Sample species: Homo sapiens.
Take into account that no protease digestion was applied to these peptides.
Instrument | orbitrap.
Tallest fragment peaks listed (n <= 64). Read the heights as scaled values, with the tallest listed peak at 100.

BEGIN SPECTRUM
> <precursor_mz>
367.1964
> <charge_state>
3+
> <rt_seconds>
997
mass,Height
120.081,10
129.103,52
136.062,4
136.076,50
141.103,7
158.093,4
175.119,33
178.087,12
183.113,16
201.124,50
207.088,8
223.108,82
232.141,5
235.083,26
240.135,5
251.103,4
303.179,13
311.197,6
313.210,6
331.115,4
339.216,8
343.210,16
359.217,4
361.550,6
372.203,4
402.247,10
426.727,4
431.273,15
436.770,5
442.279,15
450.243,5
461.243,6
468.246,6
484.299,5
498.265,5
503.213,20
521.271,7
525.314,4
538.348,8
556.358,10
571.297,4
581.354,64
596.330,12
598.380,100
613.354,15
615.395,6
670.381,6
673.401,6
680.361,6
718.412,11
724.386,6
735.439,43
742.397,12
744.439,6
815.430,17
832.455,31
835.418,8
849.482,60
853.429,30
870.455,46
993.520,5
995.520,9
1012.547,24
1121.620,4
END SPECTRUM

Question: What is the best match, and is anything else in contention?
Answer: SYNHPIRGR 0.99

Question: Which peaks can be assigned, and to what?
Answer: 598.38 (y5+), 223.11 (a2+), 581.35 (y5-NH3+), 849.48 (y7+), 136.08 (Imm-Y), 735.44 (y6+), 175.12 (y1+), 832.46 (y7-NH3+), 1012.55 (y8+), 718.41 (y6-NH3+), 995.52 (y8-NH3+), 232.14 (y2+), 484.30 (y4-NH3+), 498.27 (y8-NH3++), 158.09 (y1-NH3+), 251.10 (b2+)

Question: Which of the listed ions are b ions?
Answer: b2.